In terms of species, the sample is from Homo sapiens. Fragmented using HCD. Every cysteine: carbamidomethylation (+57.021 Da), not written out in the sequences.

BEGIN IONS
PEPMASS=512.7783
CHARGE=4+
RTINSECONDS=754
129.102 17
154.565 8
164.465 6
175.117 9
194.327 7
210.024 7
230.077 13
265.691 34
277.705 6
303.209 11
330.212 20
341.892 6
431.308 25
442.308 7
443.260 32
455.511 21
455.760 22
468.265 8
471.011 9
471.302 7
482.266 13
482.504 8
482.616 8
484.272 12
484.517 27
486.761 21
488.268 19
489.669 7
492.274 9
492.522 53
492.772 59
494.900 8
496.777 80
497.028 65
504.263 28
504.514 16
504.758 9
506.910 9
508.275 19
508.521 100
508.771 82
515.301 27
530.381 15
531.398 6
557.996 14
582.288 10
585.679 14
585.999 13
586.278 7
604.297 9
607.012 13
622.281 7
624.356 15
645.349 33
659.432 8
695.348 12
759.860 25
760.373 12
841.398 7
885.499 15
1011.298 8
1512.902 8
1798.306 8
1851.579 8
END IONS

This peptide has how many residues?
Length: 17 residues.

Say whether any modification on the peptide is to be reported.
Yes, the peptide carries oxidation on M3.

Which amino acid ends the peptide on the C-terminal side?
Residue: arginine (R).

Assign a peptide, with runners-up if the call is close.
1) NDM(+15.99)KVRKSSTPEEVKKR, 0.99

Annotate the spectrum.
{"175.117": "y1", "230.077": "b2", "265.691": "y4 2+", "303.209": "y2", "330.212": "y5 2+", "431.308": "y3", "443.260": "y7 2+", "455.511": "y15 4+", "455.760": "y15 4+ 13C", "471.302": "internal VRKS", "496.777": "precursor-CH4SO 4+", "497.028": "precursor-CH4SO 4+ 13C", "506.910": "b13 3+", "508.275": "precursor-H2O 4+", "508.521": "precursor-NH3 4+", "508.771": "precursor-NH3 4+ 13C", "515.301": "y13 3+", "530.381": "y4", "557.996": "y14 3+", "582.288": "b10 2+", "607.012": "y15 3+", "645.349": "y16 3+", "659.432": "y5", "695.348": "b12 2+", "759.860": "b13 2+", "760.373": "b6", "885.499": "y7"}